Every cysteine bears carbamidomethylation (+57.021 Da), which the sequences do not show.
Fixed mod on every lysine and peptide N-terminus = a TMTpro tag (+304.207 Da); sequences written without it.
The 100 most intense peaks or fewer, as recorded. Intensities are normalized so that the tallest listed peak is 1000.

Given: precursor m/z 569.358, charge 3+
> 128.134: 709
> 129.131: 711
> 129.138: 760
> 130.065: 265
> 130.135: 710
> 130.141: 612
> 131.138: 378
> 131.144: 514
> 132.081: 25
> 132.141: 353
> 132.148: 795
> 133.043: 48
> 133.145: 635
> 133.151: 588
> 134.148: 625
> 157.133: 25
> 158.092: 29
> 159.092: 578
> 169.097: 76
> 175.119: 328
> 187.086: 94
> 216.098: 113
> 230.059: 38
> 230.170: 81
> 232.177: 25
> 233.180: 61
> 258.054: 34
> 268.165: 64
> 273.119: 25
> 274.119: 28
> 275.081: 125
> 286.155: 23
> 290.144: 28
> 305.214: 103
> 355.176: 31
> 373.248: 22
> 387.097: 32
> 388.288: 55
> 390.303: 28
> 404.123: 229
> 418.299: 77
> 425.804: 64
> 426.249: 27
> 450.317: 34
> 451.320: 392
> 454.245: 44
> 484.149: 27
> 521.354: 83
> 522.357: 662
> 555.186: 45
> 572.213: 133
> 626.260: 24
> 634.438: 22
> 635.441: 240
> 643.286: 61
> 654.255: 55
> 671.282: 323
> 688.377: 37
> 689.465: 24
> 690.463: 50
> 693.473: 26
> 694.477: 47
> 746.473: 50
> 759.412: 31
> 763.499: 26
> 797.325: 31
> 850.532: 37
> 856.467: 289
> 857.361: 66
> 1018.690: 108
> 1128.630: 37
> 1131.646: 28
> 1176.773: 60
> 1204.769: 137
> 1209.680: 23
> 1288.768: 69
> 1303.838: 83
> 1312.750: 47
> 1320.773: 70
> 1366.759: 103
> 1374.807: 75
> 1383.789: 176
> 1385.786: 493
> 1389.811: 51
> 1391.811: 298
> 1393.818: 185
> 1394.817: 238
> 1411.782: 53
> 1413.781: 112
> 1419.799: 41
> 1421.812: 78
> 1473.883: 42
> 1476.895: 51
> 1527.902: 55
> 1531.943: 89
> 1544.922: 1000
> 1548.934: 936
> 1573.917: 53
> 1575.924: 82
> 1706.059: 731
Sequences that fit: {"LKPAWVLDR": "99%"}
Formula: C68[13C]14H134N16[15N]4O18 | Calculated mass: 1705.0536 Da | Matched intensity: 55% | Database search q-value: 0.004 | From protein: Glycogen debranching enzyme (Agl, A6HVA9) | Protein's organism: Rattus norvegicus | Measured neutral mass: 1705.052 Da | Cleavage: one end was not made by the enzyme | Order not fixed by the main ion series: none
Fragment annotation: 175.119 = y1, 290.144 = y2, 688.377 = y5, 759.412 = y6, 856.467 = y7, 1288.768 = y8, 418.299 = b1, 425.804 = b2^2, 1018.690 = b4, 1204.769 = b5, 1303.838 = b6, 1531.943 = b8, 158.092 = y1-NH3, 273.119 = y2-NH3, 390.303 = a1, 1176.773 = a5, 1706.059 = prec, 159.092 = imm. W, 305.214 = cleaved tag, 128.134 = reporter, 129.131 = reporter, 129.138 = reporter, 130.135 = reporter, 130.141 = reporter, 131.138 = reporter, 131.144 = reporter, 132.141 = reporter, 132.148 = reporter, 133.145 = reporter, 133.151 = reporter, 134.148 = reporter

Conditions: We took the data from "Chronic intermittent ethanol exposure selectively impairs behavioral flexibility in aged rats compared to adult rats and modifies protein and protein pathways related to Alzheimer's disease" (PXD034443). organism=Rattus norvegicus. Protease for the digest: trypsin. Acquired on Q Exactive HF.